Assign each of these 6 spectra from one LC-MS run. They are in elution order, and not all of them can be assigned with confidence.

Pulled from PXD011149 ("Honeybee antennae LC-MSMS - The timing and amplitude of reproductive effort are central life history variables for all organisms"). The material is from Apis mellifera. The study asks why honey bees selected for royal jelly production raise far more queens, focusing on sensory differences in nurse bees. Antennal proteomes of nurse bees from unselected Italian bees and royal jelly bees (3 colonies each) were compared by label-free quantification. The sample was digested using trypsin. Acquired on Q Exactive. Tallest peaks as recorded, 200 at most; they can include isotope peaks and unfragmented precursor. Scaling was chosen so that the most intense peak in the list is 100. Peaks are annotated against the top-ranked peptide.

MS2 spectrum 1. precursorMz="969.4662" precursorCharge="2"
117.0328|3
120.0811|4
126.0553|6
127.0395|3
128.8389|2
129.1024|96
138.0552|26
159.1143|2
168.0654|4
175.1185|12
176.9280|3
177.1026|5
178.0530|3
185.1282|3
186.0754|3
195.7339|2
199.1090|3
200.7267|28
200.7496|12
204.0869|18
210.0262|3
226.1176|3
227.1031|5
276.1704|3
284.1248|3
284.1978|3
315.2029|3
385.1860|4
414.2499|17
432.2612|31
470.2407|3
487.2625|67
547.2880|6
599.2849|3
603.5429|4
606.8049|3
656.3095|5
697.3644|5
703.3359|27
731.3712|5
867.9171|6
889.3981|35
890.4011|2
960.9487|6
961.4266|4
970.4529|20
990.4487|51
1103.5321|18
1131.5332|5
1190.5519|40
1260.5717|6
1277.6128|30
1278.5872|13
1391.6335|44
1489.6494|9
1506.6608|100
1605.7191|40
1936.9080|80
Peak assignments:
175.12 → y1
487.26 → y4
703.34 → y6
889.40 → y8
990.45 → y9
1103.53 → y10
1190.55 → y11
1277.61 → y12
1391.63 → y13
1506.66 → y14
1605.72 → y15
432.26 → b4
547.29 → b5
470.24 → y4-NH3
599.28 → y5-NH3
1260.57 → y12-NH3
1489.65 → y14-NH3
414.25 → b4-H2O
177.10 → a2
960.95 → prec-NH3²⁺
199.11 → int(EP-CO)
226.12 → int(PQ)
227.10 → int(EP)
276.17 → int(FK)
120.08 → imm(F)
890.40 → y8+i
Putative peptide: GFKVDNSSLTGESEPQSR (confident)

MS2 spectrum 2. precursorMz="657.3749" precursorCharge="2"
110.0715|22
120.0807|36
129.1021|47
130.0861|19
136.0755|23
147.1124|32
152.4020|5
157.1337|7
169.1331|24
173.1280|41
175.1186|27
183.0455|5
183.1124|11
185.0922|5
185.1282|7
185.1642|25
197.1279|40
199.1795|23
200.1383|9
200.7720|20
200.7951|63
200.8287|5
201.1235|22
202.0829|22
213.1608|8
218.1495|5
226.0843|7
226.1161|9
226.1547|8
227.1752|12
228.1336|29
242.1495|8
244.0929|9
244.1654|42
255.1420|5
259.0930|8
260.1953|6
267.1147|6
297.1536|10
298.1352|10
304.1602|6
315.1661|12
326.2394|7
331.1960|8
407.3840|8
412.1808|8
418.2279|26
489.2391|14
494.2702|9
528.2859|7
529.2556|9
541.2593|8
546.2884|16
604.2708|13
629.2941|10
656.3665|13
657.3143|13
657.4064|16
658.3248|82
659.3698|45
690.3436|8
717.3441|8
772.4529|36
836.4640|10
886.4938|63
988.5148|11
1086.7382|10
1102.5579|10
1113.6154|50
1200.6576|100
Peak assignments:
147.11 → y1
244.17 → y2
331.20 → y3
418.23 → y4
546.29 → y5
659.37 → y6
772.45 → y7
886.49 → y8
1113.62 → y11
1200.66 → y12
201.12 → b2
315.17 → b4
129.10 → y1-H2O
130.09 → y1-NH3
226.15 → y2-H2O
529.26 → y5-NH3
183.11 → b2-H2O
297.15 → b4-H2O
173.13 → a2
185.09 → int(SP)
199.18 → int(LL-CO)
200.14 → int(LN-CO)
202.08 → int(SGG)
227.18 → int(LL)
228.13 → int(LN)
242.15 → int(LQ)
Putative peptide: ISGGLNLLQSSPK (confident)

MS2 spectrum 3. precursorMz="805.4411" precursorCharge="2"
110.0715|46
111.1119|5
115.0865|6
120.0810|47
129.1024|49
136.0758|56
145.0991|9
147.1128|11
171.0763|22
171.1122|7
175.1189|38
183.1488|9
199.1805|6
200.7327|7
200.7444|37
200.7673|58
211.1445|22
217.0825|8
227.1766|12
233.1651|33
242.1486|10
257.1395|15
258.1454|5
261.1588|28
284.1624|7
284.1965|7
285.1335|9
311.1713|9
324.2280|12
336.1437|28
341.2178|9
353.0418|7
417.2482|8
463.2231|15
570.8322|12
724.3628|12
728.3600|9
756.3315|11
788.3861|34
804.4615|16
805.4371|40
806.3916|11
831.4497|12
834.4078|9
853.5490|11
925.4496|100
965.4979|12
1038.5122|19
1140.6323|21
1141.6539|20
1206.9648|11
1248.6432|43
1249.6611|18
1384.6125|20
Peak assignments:
175.12 → y1
788.39 → y6
925.45 → y7
463.22 → y7²⁺
1038.51 → y8
1248.64 → y10
261.16 → b2
233.17 → a2
805.44 → prec²⁺
324.23 → int(PLL)
110.07 → imm(H)
120.08 → imm(F)
Putative peptide: IFTPLLHQIENER (probable)

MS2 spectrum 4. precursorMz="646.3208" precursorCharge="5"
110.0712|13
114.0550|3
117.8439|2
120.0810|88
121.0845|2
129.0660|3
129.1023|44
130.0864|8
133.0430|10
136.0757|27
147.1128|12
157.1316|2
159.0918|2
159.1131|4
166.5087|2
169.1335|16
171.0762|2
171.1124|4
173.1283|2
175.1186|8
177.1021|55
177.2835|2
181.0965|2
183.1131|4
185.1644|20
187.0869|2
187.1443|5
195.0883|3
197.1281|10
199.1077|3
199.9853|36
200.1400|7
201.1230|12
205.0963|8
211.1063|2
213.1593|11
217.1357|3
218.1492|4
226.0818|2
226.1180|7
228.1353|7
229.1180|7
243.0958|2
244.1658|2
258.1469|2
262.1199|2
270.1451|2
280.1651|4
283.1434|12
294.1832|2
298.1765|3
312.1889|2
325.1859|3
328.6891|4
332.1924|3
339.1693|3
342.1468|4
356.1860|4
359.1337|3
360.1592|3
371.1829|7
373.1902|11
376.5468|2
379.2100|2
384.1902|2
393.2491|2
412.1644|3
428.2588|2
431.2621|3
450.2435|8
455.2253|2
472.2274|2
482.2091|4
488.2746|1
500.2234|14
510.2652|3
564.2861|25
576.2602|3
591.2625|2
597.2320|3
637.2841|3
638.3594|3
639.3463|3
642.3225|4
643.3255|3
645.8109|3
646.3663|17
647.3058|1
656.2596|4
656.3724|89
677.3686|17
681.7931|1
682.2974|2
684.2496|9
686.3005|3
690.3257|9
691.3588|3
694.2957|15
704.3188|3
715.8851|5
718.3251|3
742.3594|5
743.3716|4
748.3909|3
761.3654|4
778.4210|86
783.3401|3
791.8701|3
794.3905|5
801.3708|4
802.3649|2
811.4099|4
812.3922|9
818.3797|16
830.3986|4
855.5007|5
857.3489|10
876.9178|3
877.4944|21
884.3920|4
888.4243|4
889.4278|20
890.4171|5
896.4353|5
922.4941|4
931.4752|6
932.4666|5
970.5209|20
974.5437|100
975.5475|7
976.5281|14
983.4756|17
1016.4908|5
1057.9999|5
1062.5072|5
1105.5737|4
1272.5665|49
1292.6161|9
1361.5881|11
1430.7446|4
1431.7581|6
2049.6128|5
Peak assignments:
147.11 → y1
332.19 → y3
431.26 → y4
280.17 → y5²⁺
656.37 → y6
328.69 → y6²⁺
855.50 → y8
428.26 → y8²⁺
970.52 → y9
1430.74 → y13
715.89 → y13²⁺
205.10 → b2
262.12 → b3
704.32 → b7
801.37 → b8
576.26 → b17³⁺
890.42 → b26³⁺
129.10 → y1-H2O
130.09 → y1-NH3
258.15 → y2-NH3
639.35 → y6-NH3
811.41 → y15-NH3²⁺
187.09 → b2-H2O
686.30 → b7-H2O
884.39 → b9-H2O
177.10 → a2
294.18 → int(PTL-H2O)
312.19 → int(PTL)
325.19 → int(PQV)
510.27 → int(PQVGQ)
647.31 → int(PSYIDA)
110.07 → imm(H)
120.08 → imm(F)
136.08 → imm(Y)
121.08 → imm(F)+i
1431.76 → y13+i
Putative peptide: GFGFGHTPTLVSTDGDHAPSYIDAKPQVGQK (probable)
Apparently also in the isolation window: VIC(cam)PTASTMPVTLNAGFR, charge 3, m/z 645.67; its peaks: y1 175.12, b2 213.16, b3 373.19, y3 379.21, y4 450.24, y5 564.29, b6 642.32, y6 677.37, y7 778.42, y9 974.54, y10 1105.57

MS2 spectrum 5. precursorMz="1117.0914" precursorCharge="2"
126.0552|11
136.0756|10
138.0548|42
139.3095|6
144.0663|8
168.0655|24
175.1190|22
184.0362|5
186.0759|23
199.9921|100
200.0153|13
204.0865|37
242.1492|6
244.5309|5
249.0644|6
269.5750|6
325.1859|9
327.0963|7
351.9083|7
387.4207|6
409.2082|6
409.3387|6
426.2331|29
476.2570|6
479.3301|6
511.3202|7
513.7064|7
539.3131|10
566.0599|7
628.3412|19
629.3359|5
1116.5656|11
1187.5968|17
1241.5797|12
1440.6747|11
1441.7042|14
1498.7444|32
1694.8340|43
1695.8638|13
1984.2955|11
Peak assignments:
175.12 → y1
1187.60 → y12
1498.74 → y15
426.23 → b4
539.31 → b5
409.21 → b4-NH3
511.32 → a5
Putative peptide: TPINIPVPVDGIALSPASSNDR (possible)

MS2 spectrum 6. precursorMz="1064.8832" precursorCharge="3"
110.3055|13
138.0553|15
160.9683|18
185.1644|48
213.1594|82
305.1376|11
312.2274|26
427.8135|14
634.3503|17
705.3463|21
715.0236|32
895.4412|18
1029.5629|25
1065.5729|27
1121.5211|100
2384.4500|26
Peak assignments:
634.35 → y5
895.44 → y7
1121.52 → y9
213.16 → b2
312.23 → b3
185.16 → a2
Putative peptide: VLVVDKPSPPQGPLDISDITPETC(cam)TLSWK (possible)